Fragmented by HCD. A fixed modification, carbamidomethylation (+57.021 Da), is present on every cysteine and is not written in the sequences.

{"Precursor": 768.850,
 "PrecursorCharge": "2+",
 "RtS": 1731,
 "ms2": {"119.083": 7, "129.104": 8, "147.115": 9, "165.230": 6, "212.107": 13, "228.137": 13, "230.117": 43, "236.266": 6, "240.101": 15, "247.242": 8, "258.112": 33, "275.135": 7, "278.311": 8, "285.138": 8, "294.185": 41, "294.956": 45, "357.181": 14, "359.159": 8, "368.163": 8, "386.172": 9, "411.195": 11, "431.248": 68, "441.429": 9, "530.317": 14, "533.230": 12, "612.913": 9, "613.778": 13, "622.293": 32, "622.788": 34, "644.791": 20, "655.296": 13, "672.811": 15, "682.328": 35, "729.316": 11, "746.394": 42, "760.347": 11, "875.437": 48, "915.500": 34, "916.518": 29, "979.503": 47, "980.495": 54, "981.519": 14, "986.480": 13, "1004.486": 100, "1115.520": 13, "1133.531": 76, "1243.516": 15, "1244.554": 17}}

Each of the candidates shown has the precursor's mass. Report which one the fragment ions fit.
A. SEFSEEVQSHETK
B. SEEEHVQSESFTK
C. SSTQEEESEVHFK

The answer is SSTQEEESEVHFK, option C. b and y ions matched to peaks: 1 for A, 1 for B and 10 for C.

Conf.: high
Identified fragments: y8 1004.486, y9 1133.531, y3 431.248, y7 875.437, internal TQ 230.117, y6 746.394, y2 294.185, y10-NH3^2 622.788, b3-H2O 258.112, y10-H2O^2 622.293, y10-NH3 1244.554, b11 1243.516, y11-H2O^2 672.811, y4 530.317, y9-H2O 1115.520, internal TQ-H2O 212.107, y8-H2O 986.480, b5 533.230, p-NH3^2 760.347, b4-H2O 386.172, y1 147.115, y1-H2O 129.104, internal TQE 359.159, internal HF 285.138